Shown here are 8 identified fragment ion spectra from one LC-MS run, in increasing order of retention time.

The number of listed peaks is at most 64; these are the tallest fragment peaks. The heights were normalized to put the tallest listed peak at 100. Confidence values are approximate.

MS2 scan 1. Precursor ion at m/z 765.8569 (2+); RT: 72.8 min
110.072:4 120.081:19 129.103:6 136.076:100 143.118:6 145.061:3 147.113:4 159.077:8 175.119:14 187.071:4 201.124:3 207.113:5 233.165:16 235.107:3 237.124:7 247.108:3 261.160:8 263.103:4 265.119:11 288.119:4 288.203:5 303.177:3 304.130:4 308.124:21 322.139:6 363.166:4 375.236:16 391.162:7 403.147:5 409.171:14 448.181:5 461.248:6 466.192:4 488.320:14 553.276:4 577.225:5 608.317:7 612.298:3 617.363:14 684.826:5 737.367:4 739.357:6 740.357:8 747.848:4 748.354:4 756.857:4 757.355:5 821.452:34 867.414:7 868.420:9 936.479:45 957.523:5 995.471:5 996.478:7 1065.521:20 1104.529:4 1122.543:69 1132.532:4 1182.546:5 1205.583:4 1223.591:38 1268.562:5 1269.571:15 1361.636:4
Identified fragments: 120.081 imm(F), 136.076 imm(Y), 145.061 b2, 159.077 int(TG), 175.119 y1, 187.071 int(GE), 201.124 int(LS), 237.124 int(YT-CO), 247.108 int(YT-H2O), 265.119 int(YT), 288.119 int(TGE), 288.203 y2, 304.130 int(GYT-H2O), 308.124 b3, 322.139 int(GYT), 375.236 y3, 391.162 b4-H2O, 403.147 int(TGED), 409.171 b4, 448.181 b5-H2O, 466.192 b5, 488.320 y4, 577.225 b6-H2O, 612.298 y11^2, 617.363 y5, 684.826 y12-H2O^2, 756.857 parent-H2O^2, 757.355 parent-H2O^2 isotope, 821.452 y7, 936.479 y8, 1065.521 y9, 1104.529 y10-H2O, 1122.543 y10, 1205.583 y11-H2O, 1223.591 y11
Interpretation: SGYTGEDGFELSLR - 85% or SGYTGEDGFEISLR - 15%
The I/L forms fit the peaks equally well.
Precursor mass error: -0.4 ppm
Matched intensity: 76%
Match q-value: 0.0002
Order not fixed by the main ion series: S1-G2, G8-F9

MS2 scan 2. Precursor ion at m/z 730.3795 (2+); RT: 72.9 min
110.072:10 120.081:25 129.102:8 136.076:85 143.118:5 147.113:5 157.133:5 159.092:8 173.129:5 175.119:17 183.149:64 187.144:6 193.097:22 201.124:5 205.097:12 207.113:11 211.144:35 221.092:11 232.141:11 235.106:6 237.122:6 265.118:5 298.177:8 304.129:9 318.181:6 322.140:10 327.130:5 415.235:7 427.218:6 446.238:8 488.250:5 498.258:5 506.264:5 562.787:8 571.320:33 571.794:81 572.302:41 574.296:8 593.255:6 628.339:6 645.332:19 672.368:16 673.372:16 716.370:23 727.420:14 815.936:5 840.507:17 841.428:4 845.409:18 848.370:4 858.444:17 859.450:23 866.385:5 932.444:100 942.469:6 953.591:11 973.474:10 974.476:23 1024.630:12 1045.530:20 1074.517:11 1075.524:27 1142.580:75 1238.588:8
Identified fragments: 120.081 imm(F), 175.119 y1, 205.097 b2, 298.177 int(PIS), 318.181 b3, 415.235 b4, 427.218 int(PISE), 446.238 y4, 498.258 int(PISEA), 562.787 y11-H2O^2, 571.794 y11^2, 574.296 y5, 628.339 y12^2, 645.332 y6, 716.370 y7, 845.409 y8, 932.444 y9, 1045.530 y10, 1142.580 y11
Interpretation: FGIPISEAAQAAER - 99%
Precursor mass error: -1.5 ppm
Matched intensity: 41%
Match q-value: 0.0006
Protein: Alanine racemase (alr, A0ABX6EG82)
Order not fixed by the main ion series: F1-G2, A11-E13

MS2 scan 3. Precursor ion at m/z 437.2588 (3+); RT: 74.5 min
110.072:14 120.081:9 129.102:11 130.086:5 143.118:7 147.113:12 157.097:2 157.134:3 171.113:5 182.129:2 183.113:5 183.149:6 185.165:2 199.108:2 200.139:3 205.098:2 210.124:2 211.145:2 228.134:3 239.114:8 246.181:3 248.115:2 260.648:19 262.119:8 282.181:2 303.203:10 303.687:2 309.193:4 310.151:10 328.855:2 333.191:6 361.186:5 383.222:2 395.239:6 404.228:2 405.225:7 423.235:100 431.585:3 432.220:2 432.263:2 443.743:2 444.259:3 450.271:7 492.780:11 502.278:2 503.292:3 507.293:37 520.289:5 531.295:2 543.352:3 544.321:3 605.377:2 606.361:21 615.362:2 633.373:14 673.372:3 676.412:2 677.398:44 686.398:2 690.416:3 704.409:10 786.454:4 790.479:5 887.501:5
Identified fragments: 110.072 imm(H), 120.081 imm(F), 129.102 y1-H2O, 130.086 y1-NH3, 143.118 int(AV-CO), 147.113 y1, 157.097 int(VG), 171.113 int(AV), 183.149 int(LP-CO), 205.098 int(GF), 211.145 int(LP), 228.134 int(AVG), 239.114 b2, 246.181 y2, 260.648 b5^2, 262.119 int(GFG), 282.181 int(ALP), 303.203 y3, 303.687 y6^2, 310.151 b3, 361.186 int(VGFG), 395.239 a4, 405.225 b4-H2O, 423.235 b4, 431.585 parent-NH3^3, 432.263 y4-H2O, 450.271 y4, 502.278 b5-H2O, 507.293 y5, 520.289 b5, 605.377 a6, 606.361 y6, 615.362 b6-H2O, 633.373 b6, 676.412 a7, 677.398 y7, 686.398 b7-H2O, 704.409 b7, 790.479 y8
Interpretation: HTALPIAVGFGVK - 99%
Precursor mass error: -0.6 ppm
Matched intensity: 84%
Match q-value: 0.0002
Protein: Tryptophan synthase alpha chain (trpA, A0ABX6ELJ0)
Order not fixed by the main ion series: H1-T2

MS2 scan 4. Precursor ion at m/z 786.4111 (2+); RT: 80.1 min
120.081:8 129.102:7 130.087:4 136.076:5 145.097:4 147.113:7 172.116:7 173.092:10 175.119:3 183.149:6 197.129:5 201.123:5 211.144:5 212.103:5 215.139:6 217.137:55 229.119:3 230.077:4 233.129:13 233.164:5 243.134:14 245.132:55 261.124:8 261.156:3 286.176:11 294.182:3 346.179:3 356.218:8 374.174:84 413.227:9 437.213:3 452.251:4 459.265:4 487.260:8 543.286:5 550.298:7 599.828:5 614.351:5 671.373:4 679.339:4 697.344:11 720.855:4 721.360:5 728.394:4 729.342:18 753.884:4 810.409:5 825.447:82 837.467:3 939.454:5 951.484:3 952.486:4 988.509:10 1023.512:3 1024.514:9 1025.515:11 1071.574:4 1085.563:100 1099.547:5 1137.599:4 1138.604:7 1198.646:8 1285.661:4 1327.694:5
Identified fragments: 129.102 y1-H2O, 130.087 y1-NH3, 136.076 imm(Y), 147.113 y1, 183.149 int(LP-CO), 211.144 int(LP), 212.103 int(PGG), 215.139 int(LE-CO), 217.137 a2, 233.129 int(PY-CO), 243.134 int(LE), 245.132 b2, 261.124 int(PY), 346.179 a3, 356.218 int(LEL), 374.174 b3, 413.227 y8^2, 437.213 int(PGGPQ), 459.265 a4, 487.260 b4, 543.286 y10^2, 550.298 int(PGGPQI), 599.828 y11^2, 614.351 y5, 671.373 y6, 728.394 y7, 825.447 y8, 988.509 y9, 1085.563 y10, 1198.646 y11, 1327.694 y12
Interpretation: MLELPYPGGPQIEK - 99%
Precursor mass error: +0.7 ppm
Matched intensity: 74%
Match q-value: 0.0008
Protein: tRNA N6-adenosine threonylcarbamoyltransferase (tsaD, A0ABX6EF73)
Order not fixed by the main ion series: M1-L2, P10-E13

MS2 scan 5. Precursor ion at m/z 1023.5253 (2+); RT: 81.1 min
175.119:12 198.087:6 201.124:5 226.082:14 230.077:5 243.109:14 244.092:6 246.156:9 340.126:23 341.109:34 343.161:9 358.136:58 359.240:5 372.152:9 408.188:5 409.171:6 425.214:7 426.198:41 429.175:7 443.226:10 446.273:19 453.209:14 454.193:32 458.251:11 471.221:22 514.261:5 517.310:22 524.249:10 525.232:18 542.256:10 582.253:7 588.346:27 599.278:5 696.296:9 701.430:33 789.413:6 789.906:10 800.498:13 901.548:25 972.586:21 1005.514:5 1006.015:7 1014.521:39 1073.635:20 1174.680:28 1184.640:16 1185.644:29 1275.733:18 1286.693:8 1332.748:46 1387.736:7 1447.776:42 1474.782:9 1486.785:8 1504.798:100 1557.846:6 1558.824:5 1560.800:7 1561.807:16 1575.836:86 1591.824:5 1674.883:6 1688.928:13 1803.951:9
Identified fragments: 175.119 y1, 201.124 int(TV), 226.082 b2-NH3, 230.077 int(ND), 243.109 b2, 244.092 int(AGD), 246.156 y2, 340.126 b3-H2O, 341.109 b3-NH3, 343.161 int(NDL), 358.136 b3, 359.240 y3, 443.226 a4, 446.273 y4, 453.209 b4-H2O, 454.193 b4-NH3, 471.221 b4, 514.261 a5, 517.310 y5, 524.249 b5-H2O, 525.232 b5-NH3, 542.256 b5, 582.253 b6-NH3, 588.346 y6, 599.278 b6, 696.296 b7-H2O, 701.430 y7, 800.498 y8, 901.548 y9, 972.586 y10, 1014.521 parent-H2O^2, 1073.635 y11, 1174.680 y12, 1275.733 y13, 1332.748 y14, 1447.776 y15, 1486.785 y16-H2O, 1504.798 y16, 1575.836 y17, 1688.928 y18, 1803.951 y19
Interpretation: QNDLAGDGTTTATVLAASIAR - 99%
Precursor mass error: -1.4 ppm
Matched intensity: 79%
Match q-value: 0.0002
Protein: Chaperonin GroEL (groL, A0ABX6EJM1)
Order not fixed by the main ion series: Q1-N2

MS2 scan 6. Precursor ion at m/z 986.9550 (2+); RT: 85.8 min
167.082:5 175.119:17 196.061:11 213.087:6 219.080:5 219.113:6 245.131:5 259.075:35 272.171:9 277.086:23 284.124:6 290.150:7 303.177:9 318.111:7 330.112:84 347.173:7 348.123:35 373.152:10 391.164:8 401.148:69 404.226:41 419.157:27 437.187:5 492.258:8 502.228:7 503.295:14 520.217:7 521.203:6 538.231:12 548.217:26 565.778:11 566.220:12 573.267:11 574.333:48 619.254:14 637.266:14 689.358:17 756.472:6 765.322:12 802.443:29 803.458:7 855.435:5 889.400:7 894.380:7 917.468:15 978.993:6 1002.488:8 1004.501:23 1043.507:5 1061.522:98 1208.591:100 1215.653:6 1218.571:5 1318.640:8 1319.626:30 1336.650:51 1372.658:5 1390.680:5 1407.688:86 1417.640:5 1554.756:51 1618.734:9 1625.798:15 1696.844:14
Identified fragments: 175.119 y1, 213.087 b2-CH4SO, 219.080 int(M(ox)A), 219.113 int(AF), 259.075 b2-H2O, 277.086 b2, 284.124 b3-CH4SO, 290.150 int(AAF), 303.177 y2, 330.112 b3-H2O, 347.173 int(FAQ), 348.123 b3, 391.164 a4, 401.148 b4-H2O, 404.226 y3, 419.157 b4, 437.187 int(M(ox)AAF), 502.228 b5-CH4SO, 503.295 y4, 548.217 b5-H2O, 573.267 b6-CH4SO, 574.333 y5, 619.254 b6-H2O, 637.266 b6, 689.358 y6, 765.322 b7, 802.443 y7, 894.380 b8-H2O, 917.468 y8, 1004.501 y9, 1043.507 y10-H2O, 1061.522 y10, 1208.591 y11, 1318.640 y12-H2O, 1319.626 y12-NH3, 1336.650 y12, 1407.688 y13, 1554.756 y14, 1625.798 y15, 1696.844 y16
Interpretation: EM(ox)AAFAQFGSDLDAVTQR - 99%
Precursor mass error: -2.1 ppm
Matched intensity: 86%
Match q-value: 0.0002
Order not fixed by the main ion series: E1-M2

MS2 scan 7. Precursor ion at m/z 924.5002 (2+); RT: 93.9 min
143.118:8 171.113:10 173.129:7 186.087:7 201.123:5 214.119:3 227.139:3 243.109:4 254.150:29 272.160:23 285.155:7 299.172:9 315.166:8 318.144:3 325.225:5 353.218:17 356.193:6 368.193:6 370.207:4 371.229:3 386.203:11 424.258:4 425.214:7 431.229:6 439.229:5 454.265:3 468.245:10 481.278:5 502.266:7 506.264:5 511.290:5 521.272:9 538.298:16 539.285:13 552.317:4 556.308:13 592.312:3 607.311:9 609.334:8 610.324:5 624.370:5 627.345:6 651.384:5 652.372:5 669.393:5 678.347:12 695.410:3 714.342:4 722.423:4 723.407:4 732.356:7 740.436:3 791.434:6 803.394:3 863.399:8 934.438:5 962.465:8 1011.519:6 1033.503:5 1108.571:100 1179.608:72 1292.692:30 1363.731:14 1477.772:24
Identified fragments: 143.118 a2, 171.113 b2, 173.129 int(TV-CO), 186.087 int(NA), 201.123 int(TV), 214.119 int(VN), 254.150 b3-H2O, 272.160 b3, 285.155 int(VNA), 299.172 int(NAI), 315.166 int(TVN), 318.144 int(PGY), 353.218 b4-H2O, 370.207 int(NAIA), 371.229 b4, 386.203 int(TVNA), 431.229 int(PGYI), 468.245 b5-NH3, 502.266 int(PGYIA), 506.264 y4, 538.298 b6-H2O, 539.285 b6-NH3, 556.308 b6, 607.311 y5, 651.384 b7-H2O, 652.372 b7-NH3, 669.393 b7, 678.347 y6, 722.423 b8-H2O, 723.407 b8-NH3, 740.436 b8, 791.434 y7, 1011.519 y9, 1108.571 y10, 1179.608 y11, 1292.692 y12, 1363.731 y13, 1477.772 y14
Interpretation: GITVNAIAPGYIATEMVK - 99%
Precursor mass error: -0.2 ppm
Matched intensity: 79%
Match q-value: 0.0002
Order not fixed by the main ion series: G1-I2, G10-Y11, E15-K18

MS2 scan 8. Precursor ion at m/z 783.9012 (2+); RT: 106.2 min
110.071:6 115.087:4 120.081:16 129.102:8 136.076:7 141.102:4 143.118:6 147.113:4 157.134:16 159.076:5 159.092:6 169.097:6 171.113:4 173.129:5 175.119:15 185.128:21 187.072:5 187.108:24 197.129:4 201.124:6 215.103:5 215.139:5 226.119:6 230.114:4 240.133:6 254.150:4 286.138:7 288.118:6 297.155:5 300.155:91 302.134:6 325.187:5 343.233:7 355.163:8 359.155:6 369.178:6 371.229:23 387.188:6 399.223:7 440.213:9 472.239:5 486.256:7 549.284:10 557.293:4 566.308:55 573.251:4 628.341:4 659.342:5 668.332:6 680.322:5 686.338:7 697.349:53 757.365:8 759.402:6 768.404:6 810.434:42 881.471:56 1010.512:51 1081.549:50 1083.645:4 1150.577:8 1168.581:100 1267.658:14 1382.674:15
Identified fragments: 120.081 imm(F), 157.134 a2, 159.076 int(SA), 169.097 int(VS-H2O), 175.119 y1, 185.128 b2, 187.072 int(AD), 187.108 int(VS), 215.103 int(DV), 286.138 int(ADV), 288.118 int(SAE), 300.155 b3, 302.134 int(DVS), 359.155 int(SAEA), 371.229 a4, 387.188 int(VSAE), 399.223 b4, 486.256 b5, 549.284 y4-NH3, 557.293 b6, 566.308 y4, 680.322 y5-NH3, 686.338 b7, 697.349 y5, 757.365 b8, 810.434 y6, 881.471 y7, 1010.512 y8, 1081.549 y9, 1150.577 y10-H2O, 1168.581 y10, 1267.658 y11, 1382.674 y12
Interpretation: LADVSAEAIMPFFR - 99%
Precursor mass error: -2.1 ppm
Matched intensity: 82%
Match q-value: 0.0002
Protein: Histidinol-phosphatase (hisN, A0ABX6ELN9)
Order not fixed by the main ion series: L1-A2, P11-F13

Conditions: Organism of origin: Methylocystis hydrogenophila. Cell pellets lysed by sonication in 2% sodium deoxycholate with TCEP at 95 °C, alkylated with iodoacetamide, digested with LysC and trypsin, SDC removed with TFA, C18 desalted; label-free LC-MS/MS on Q Exactive. Recorded for this sample: strain: SC2; material: cells. Protein digestion was performed with trypsin. The measurements were made on Q Exactive.